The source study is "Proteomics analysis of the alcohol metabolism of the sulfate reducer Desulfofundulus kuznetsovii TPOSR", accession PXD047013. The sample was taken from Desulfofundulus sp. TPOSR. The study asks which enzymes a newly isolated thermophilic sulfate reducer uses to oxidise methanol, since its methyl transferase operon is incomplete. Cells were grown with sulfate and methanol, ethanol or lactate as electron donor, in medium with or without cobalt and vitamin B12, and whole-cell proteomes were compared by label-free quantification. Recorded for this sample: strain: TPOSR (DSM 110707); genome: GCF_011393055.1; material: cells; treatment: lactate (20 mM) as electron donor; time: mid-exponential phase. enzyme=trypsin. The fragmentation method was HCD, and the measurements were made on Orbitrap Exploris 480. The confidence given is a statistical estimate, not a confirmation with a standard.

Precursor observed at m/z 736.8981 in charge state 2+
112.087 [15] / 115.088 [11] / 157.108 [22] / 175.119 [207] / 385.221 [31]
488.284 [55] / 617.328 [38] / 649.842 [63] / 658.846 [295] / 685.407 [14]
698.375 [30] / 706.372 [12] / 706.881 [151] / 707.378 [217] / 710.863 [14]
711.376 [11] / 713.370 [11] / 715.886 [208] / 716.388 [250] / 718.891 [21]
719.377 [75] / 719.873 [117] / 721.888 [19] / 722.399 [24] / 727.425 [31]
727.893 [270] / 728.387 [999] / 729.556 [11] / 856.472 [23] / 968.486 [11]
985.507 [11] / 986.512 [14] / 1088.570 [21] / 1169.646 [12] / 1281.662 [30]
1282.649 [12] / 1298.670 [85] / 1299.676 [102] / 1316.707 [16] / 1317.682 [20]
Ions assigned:
175.119 y_1
488.284 y_4
617.328 y_5
1088.570 y_9
658.846 y_11(2+)
385.221 b_3
727.425 b_6
856.472 b_7
985.507 b_8
1298.670 b_11
649.842 b_11(2+)
157.108 y_1-H2O
968.486 b_8-NH3
1281.662 b_11-NH3
727.893 prec-H2O(2+)
728.387 prec-NH3(2+)
112.087 R-NH3 immonium
1299.676 b_11 M+1
Rank 1: RVEVSREEALER (99%)
Modifications: none | Share of listed intensity explained: 64% | Cleavages seen: 6 of 11 | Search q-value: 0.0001